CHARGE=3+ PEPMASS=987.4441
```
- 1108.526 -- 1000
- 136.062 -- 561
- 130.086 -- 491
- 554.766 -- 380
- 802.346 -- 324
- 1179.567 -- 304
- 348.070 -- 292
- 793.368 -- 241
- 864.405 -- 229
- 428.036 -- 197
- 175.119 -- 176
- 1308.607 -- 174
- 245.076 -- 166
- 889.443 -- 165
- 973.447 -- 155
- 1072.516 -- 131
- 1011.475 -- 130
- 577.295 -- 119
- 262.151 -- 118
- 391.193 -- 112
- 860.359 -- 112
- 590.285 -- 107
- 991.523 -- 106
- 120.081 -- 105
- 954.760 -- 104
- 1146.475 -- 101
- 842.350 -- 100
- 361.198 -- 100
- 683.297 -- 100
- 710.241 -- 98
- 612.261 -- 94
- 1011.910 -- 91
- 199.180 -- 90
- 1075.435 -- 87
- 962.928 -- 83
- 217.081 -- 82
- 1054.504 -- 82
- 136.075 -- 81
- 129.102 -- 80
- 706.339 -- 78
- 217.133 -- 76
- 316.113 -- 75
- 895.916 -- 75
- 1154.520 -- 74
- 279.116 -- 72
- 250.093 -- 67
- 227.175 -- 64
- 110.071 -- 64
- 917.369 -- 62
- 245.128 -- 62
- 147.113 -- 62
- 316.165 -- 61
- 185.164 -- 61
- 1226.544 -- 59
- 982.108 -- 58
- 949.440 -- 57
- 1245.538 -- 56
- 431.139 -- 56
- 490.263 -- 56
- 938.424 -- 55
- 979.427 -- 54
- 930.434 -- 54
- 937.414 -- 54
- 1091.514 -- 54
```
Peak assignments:
- 120.081: immonium F
- 175.119: y1
- 199.180: int. LL-CO
- 217.081: a2
- 217.133: int. PF-CO
- 227.175: int. LL
- 245.076: b2
- 245.128: int. PF
- 262.151: y2
- 316.113: b3
- 316.165: int. APF
- 391.193: y3
- 431.139: b4
- 490.263: y4
- 554.766: y10++
- 577.295: y5
- 590.285: y11++
- 706.339: y6
- 793.368: y7
- 842.350: b8-H2O
- 860.359: b8
- 864.405: y8
- 895.916: y17-H3PO4++
- 973.447: b9
- 1011.475: y9
- 1054.504: b10-H2O
- 1072.516: b10
- 1108.526: y10
- 1179.567: y11
- 1308.607: y12
Interpretation: DEADQSTLLVAQAT(ph)EEAPFASESVESR
Posterior probability: 0.99
Mods: phosphorylation on T14
Theoretical neutral mass: 2959.2972 Da
Error: +4.5 ppm
Intensity explained: 53%
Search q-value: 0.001
Protein's organism: Pseudomonas aeruginosa
Neutral mass: 2959.310 Da
Stretches of unproven order: D1-E2, Q5-L8, A11-E15

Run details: Species sampled: Pseudomonas aeruginosa PAO1. The sample: strain: PAO1; genotype: overexpression of pfkA-pfkB-pfpC (KKP) from pHERD20T; treatment: L-arabinose induction; medium: LB with ampicillin. Cleavage enzyme: trypsin. Instrument: Q Exactive HF; fragmentation: HCD.